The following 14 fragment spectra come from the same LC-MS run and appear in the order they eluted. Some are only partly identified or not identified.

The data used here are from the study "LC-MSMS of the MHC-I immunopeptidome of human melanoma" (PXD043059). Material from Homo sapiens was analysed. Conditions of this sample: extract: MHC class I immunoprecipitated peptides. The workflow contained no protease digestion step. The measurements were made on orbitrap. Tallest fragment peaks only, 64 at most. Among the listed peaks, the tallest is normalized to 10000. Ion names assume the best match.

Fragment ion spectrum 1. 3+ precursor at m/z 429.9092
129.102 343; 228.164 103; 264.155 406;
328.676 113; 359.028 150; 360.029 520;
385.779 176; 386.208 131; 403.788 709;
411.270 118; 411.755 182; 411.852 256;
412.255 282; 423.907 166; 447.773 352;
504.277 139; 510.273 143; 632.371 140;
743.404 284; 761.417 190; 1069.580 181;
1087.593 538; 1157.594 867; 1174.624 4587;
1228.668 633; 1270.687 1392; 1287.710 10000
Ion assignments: 264.155 b4++ | 328.676 b5++ | 423.907 p-H2O+++ | 504.277 y4+ | 510.273 b4-NH3+ | 632.371 y5+ | 743.404 y6-H2O+ | 761.417 y6+ | 1069.580 b8+ | 1287.710 p+
Likeliest peptide: RVRDEKERSL
Est. probability: 90%
Also possible: none in contention
PTMs: none
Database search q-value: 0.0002
Neutral mass: 1286.706 Da

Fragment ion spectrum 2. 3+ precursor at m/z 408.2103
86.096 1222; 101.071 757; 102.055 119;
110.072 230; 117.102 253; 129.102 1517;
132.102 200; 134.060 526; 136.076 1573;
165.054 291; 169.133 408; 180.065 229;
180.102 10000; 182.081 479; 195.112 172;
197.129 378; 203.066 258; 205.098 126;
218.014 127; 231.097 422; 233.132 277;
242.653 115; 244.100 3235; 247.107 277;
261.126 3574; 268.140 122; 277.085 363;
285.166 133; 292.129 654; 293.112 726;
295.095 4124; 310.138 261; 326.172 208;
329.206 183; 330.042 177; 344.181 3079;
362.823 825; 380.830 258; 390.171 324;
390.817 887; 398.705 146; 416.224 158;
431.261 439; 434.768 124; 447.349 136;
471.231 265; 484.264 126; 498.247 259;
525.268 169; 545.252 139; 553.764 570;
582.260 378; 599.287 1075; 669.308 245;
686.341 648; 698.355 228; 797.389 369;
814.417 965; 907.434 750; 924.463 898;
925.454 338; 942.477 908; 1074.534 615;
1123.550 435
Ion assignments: 101.071 immonium Q | 136.076 immonium Y | 182.081 y1+ | 292.129 y2-H2O+ | 293.112 y2-NH3+ | 310.138 y2+ | 498.247 y8++ | 525.268 y4+ | 553.764 y9-NH3++ | 698.355 b6+ | 1123.550 y9+
Likeliest peptide: VQRQADSKQY
Est. probability: 90%
Also possible: none in contention
PTMs: none
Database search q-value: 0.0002
Neutral mass: 1221.609 Da

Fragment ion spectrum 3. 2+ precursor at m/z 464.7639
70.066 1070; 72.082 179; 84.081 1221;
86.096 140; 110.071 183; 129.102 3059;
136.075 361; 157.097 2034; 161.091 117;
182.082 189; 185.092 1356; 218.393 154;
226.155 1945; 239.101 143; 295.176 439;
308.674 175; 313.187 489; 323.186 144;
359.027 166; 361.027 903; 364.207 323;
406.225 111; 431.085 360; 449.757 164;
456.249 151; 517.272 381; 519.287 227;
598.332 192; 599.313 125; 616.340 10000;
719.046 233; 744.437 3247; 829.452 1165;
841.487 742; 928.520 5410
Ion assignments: 70.066 immonium P | 72.082 immonium V | 84.081 immonium K-NH3 | 157.097 a2+ | 185.092 b2+ | 226.155 internal PK | 295.176 b3-H2O+ | 308.674 y6++ | 313.187 b3+ | 364.207 y7-NH3++ | 406.225 b8++ | 456.249 p-NH3++ | 519.287 y5+ | 598.332 y6-H2O+ | 599.313 y6-NH3+ | 616.340 y6+ | 744.437 y7+ | 841.487 y8+ | 928.520 p+
Likeliest peptide: SPKPARSSV
Est. probability: 85%
Also possible: SPKPTVGRS - 15%
Different peptides fit this precursor.
PTMs: none
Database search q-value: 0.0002
Neutral mass: 927.513 Da

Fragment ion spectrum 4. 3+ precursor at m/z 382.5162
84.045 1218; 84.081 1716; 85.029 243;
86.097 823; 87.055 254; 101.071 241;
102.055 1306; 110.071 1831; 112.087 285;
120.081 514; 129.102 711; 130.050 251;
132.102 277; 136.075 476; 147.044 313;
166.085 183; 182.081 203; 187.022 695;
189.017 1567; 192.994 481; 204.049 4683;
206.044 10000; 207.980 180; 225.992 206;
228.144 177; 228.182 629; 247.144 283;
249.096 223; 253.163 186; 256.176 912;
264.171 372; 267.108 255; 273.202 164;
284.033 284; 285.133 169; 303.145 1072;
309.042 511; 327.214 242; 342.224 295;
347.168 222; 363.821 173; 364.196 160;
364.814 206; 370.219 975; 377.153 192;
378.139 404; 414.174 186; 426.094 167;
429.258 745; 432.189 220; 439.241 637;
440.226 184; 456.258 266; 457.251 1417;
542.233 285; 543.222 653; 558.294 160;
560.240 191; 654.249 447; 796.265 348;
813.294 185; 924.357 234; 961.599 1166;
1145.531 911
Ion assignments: 84.045 immonium E-H2O | 87.055 immonium N | 101.071 immonium Q | 102.055 immonium E | 110.071 immonium H | 112.087 immonium R-NH3 | 120.081 b2-NH3++ | 166.085 y1+ | 228.182 a2+ | 256.176 b2+ | 285.133 y2-H2O+ | 303.145 y2+ | 342.224 a3+ | 370.219 b3+ | 414.174 y3-H2O+ | 429.258 a4+ | 432.189 y3+ | 439.241 b4-H2O+ | 440.226 b4-NH3+ | 457.251 b4+ | 542.233 y4-H2O+ | 543.222 y4-NH3+ | 560.240 y4+ | 1145.531 p+
Likeliest peptide: RVNSEQEHF
Est. probability: 99%
Also possible: none in contention
PTMs: none
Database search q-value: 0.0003
Neutral mass: 1144.527 Da

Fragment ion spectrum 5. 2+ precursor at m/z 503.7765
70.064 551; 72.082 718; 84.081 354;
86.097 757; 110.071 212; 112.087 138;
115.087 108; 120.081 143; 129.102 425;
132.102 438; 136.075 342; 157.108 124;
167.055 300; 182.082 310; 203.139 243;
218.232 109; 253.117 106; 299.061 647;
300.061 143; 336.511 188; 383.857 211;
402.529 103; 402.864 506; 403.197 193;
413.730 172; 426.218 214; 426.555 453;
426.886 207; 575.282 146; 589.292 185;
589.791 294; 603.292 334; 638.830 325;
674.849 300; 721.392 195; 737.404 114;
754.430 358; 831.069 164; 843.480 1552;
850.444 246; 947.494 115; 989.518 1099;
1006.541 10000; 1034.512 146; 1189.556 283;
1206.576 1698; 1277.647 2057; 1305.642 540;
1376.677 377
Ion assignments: 86.097 immonium L/I | 112.087 immonium R-NH3 | 136.075 immonium Y | 182.082 y1+ | 253.117 y2+ | 721.392 y7+ | 737.404 b7-NH3+ | 754.430 b7+ | 850.444 y8+ | 1006.541 p+
Likeliest peptide: REALAGRAY
Est. probability: 90%
Also possible: none in contention
PTMs: none
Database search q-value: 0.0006
Neutral mass: 1005.538 Da

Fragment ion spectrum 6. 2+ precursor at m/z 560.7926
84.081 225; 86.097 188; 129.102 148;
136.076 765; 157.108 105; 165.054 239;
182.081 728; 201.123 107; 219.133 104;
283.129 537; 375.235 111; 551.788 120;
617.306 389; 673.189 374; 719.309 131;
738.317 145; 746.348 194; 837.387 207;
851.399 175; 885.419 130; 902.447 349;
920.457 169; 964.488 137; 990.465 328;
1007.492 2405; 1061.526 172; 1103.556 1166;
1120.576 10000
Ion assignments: no ion series assigned
Likeliest peptide: no confident match
Neutral mass: 1119.571 Da

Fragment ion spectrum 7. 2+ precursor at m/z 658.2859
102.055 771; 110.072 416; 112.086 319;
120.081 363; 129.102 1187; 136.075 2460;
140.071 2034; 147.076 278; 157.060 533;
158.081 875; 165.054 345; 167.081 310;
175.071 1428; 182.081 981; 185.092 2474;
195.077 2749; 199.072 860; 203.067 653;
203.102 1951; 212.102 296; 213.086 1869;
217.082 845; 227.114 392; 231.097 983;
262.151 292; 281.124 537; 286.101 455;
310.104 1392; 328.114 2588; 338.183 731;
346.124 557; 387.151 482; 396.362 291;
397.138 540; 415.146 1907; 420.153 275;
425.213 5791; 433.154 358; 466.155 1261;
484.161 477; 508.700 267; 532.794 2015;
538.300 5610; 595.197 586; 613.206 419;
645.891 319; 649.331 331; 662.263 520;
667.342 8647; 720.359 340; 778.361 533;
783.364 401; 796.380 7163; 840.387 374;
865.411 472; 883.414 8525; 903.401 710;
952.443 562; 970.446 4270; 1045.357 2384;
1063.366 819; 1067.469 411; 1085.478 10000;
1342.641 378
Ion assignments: 102.055 a1+ | 112.086 immonium R-NH3 | 136.075 immonium Y | 147.076 internal SS-CO | 157.060 internal SS-H2O | 175.071 internal SS | 182.081 y1+ | 199.072 internal TD-H2O | 203.067 internal DS | 203.102 a2+ | 213.086 b2-H2O+ | 217.082 internal TD | 231.097 b2+ | 328.114 b3-H2O+ | 338.183 y2+ | 346.124 b3+ | 415.146 b4-H2O+ | 425.213 y3+ | 433.154 b4+ | 538.300 y4+ | 649.331 y5-H2O+ | 667.342 y5+ | 778.361 y6-H2O+ | 796.380 y6+ | 865.411 y7-H2O+ | 883.414 y7+ | 952.443 y8-H2O+ | 970.446 y8+ | 1067.469 y9-H2O+ | 1085.478 y9+
Likeliest peptide: ETDSSEEISRY
Est. probability: 99%
Also possible: none in contention
PTMs: none
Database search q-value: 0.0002
Neutral mass: 1314.557 Da

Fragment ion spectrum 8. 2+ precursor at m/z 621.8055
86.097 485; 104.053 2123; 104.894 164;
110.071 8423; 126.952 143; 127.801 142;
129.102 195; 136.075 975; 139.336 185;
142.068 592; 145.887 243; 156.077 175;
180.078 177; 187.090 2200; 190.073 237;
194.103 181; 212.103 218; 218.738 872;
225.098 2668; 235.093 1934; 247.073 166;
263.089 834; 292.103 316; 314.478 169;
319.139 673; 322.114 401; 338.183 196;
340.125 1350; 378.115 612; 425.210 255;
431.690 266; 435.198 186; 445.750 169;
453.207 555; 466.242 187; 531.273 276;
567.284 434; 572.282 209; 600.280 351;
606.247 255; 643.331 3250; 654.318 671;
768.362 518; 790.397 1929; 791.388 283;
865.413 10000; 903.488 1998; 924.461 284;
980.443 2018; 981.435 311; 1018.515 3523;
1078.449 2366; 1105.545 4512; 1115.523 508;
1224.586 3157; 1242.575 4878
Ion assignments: 86.097 immonium L/I | 110.071 immonium H | 136.075 immonium Y | 225.098 b2+ | 319.139 y2+ | 322.114 b3-H2O+ | 340.125 b3+ | 435.198 b4-H2O+ | 453.207 b4+ | 531.273 b9++ | 572.282 a5+ | 600.280 b5+ | 643.331 y5+ | 768.362 b7+ | 790.397 y6+ | 903.488 y7+ | 924.461 b8+ | 1018.515 y8+ | 1105.545 y9+
Likeliest peptide: HSDIFPARHY
Est. probability: 99%
Also possible: none in contention
PTMs: none
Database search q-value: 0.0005
Neutral mass: 1241.596 Da
Probably mixed in: MMDPNSTQRY [z=2] - 263.089 b2+ | 338.183 y2+ | 378.115 b3+ | 466.242 y3+ | 567.284 y4+ | 654.318 y5+ | 865.413 y7+ | 980.443 y8+

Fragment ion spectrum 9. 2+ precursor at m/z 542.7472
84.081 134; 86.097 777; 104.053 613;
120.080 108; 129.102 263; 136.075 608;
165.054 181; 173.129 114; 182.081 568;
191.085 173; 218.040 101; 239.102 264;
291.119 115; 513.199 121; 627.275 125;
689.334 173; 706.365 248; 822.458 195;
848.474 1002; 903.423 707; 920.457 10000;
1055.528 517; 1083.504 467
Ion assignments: 84.081 immonium K-NH3 | 86.097 immonium L/I | 104.053 immonium M | 191.085 a2+ | 689.334 b6+
Likeliest peptide: MSDLNKM[Oxidation]MV
Est. probability: 25%
Also possible: MSDLNKMM[Oxidation]V - 20%; M[Oxidation]SDLNKMMV - 10%
Localization is not certain.
Neutral mass: 1083.480 Da

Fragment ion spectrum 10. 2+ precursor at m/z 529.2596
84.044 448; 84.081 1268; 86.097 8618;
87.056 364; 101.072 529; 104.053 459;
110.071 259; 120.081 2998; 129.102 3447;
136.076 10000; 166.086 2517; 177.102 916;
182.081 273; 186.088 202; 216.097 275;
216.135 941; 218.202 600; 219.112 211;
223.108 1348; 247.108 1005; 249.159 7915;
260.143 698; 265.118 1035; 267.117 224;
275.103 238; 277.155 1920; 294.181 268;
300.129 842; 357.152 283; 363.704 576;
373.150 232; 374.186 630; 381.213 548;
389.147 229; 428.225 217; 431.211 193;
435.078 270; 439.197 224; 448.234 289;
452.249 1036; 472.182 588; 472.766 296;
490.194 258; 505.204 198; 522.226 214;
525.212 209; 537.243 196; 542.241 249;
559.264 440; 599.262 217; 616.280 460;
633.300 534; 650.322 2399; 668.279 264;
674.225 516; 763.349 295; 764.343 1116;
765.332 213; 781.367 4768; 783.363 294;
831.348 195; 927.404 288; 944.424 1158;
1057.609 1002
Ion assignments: 84.044 immonium Q-NH3 | 84.081 immonium K-NH3 | 86.097 immonium L/I | 87.056 immonium N | 101.072 immonium Q | 104.053 immonium M | 120.081 immonium F | 136.076 immonium Y | 166.086 y1+ | 186.088 internal GQ | 223.108 y2+ | 249.159 a2+ | 260.143 internal MK | 277.155 b2+ | 300.129 internal NGQ | 357.152 internal NGQG | 374.186 internal MKN | 428.225 internal KNGQ | 431.211 internal MKNG | 505.204 y5-NH3+ | 522.226 y5+ | 633.300 b5-NH3+ | 650.322 b5+ | 764.343 y7-NH3+ | 781.367 y7+ | 927.404 y8-NH3+ | 944.424 y8+
Likeliest peptide: LYMKNGQGF
Est. probability: 99%
Also possible: none in contention
PTMs: none
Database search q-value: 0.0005
Neutral mass: 1056.505 Da

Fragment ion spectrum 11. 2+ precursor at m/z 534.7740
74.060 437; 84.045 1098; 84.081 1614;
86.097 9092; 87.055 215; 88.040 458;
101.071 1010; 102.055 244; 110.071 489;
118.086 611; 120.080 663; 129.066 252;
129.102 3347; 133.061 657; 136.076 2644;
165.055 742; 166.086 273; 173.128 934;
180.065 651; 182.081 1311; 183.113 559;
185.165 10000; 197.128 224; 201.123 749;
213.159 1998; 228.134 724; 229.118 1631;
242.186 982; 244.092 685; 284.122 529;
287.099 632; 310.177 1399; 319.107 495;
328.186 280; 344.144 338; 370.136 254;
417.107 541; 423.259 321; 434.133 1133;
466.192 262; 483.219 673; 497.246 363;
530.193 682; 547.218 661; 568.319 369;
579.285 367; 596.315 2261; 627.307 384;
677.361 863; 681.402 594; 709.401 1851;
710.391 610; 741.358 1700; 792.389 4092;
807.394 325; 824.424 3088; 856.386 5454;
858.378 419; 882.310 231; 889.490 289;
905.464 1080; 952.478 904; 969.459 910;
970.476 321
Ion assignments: 84.081 immonium K-NH3 | 86.097 immonium L/I | 87.055 immonium N | 88.040 immonium D | 136.076 immonium Y | 182.081 y1+ | 185.165 a2+ | 201.123 internal LD-CO | 213.159 b2+ | 229.118 internal LD | 242.186 internal LK | 287.099 internal DNG | 310.177 y2+ | 319.107 internal NGM[Oxidation] | 328.186 b3+ | 423.259 y3+ | 434.133 internal DNGM[Oxidation] | 677.361 y6-CH4SO+ | 741.358 y6+ | 792.389 y7-CH4SO+ | 856.386 y7+ | 905.464 y8-CH4SO+
Likeliest peptide: VLDNGM[Oxidation]LKY
Est. probability: 99%
Also possible: none in contention
PTMs: oxidation on M6
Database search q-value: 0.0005
Neutral mass: 1067.533 Da

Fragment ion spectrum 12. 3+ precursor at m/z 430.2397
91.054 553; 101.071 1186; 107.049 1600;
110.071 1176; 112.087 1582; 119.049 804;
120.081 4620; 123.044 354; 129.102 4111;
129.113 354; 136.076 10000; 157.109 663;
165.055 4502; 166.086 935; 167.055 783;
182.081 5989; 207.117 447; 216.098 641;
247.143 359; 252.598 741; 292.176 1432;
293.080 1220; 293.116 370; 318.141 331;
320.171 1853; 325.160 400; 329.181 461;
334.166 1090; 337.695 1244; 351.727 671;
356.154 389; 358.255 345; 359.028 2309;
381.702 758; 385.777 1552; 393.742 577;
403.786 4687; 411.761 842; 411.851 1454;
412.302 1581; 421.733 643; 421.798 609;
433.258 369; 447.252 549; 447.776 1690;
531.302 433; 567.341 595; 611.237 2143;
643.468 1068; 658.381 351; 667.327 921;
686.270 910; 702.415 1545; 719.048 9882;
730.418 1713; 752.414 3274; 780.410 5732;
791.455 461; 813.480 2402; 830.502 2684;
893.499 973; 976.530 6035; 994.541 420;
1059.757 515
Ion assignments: 101.071 immonium Q | 110.071 immonium H | 112.087 immonium R-NH3 | 129.113 immonium R | 136.076 immonium Y | 182.081 y1+ | 325.160 b6-H2O++ | 334.166 b6++ | 381.702 b7-H2O++ | 447.252 b8++ | 667.327 b6+ | 752.414 a7+ | 780.410 b7+ | 893.499 b8+ | 976.530 b9-H2O+ | 994.541 b9+
Likeliest peptide: GQHRSTIITLY
Est. probability: 98%
Also possible: none in contention
PTMs: none
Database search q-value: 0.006
Neutral mass: 1287.697 Da

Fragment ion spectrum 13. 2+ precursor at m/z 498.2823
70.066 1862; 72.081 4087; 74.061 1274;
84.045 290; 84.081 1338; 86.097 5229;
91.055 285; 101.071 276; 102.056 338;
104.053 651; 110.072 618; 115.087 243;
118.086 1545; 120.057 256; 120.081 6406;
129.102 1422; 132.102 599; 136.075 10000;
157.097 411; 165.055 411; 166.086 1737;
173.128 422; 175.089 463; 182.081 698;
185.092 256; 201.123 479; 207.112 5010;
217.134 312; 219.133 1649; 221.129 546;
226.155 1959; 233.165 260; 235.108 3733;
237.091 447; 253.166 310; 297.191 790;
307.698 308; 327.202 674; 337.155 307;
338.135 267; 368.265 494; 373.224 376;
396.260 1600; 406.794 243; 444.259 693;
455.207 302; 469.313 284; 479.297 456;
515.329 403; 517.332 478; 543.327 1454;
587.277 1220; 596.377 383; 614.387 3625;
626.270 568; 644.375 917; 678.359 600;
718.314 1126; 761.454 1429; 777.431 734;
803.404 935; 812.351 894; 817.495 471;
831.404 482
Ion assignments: 70.066 immonium P | 72.081 immonium V | 74.061 immonium T | 84.081 immonium K-NH3 | 118.086 y1+ | 120.081 immonium F | 136.075 immonium Y | 201.123 y2-H2O+ | 207.112 a2+ | 219.133 y2+ | 226.155 internal PK | 235.108 b2+ | 297.191 internal PKA | 307.698 y6++ | 373.224 internal FPK | 396.260 internal PKAV | 444.259 internal AFPK | 517.332 y5+ | 596.377 y6-H2O+ | 614.387 y6+ | 678.359 b6+ | 761.454 y7+ | 777.431 b7+
Likeliest peptide: YAFPKAVTV
Est. probability: 98%
Also possible: none in contention
PTMs: none
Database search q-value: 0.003
Neutral mass: 994.550 Da

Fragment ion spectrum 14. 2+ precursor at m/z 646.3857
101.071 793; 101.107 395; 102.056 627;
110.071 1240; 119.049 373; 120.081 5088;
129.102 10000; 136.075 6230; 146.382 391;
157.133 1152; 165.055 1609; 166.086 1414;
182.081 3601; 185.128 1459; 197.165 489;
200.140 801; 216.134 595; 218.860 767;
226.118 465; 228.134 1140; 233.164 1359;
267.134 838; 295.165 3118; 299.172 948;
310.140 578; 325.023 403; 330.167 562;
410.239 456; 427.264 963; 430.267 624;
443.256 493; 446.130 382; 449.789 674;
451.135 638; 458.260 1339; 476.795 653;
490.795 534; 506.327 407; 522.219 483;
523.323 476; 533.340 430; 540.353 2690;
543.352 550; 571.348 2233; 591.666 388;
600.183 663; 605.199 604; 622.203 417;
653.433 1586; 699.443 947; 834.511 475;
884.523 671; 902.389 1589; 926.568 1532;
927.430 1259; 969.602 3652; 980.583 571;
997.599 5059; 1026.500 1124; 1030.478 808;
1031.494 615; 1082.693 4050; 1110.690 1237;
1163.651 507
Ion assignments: 101.107 a1+ | 102.056 immonium E | 136.075 immonium Y | 182.081 y1+ | 216.134 b2+ | 295.165 y2+ | 299.172 internal NLA | 330.167 internal SEI | 427.264 internal KNLA | 430.267 a4+ | 458.260 b4+ | 490.795 b9-NH3++ | 543.352 a5+ | 571.348 b5+ | 699.443 b6+ | 834.511 y7+ | 926.568 b8+ | 980.583 b9-NH3+ | 997.599 b9+ | 1082.693 a10+ | 1110.690 b10+ | 1163.651 y10+
Likeliest peptide: KSEILKNLALY
Est. probability: 99%
Also possible: none in contention
PTMs: none
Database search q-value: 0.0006
Neutral mass: 1290.757 Da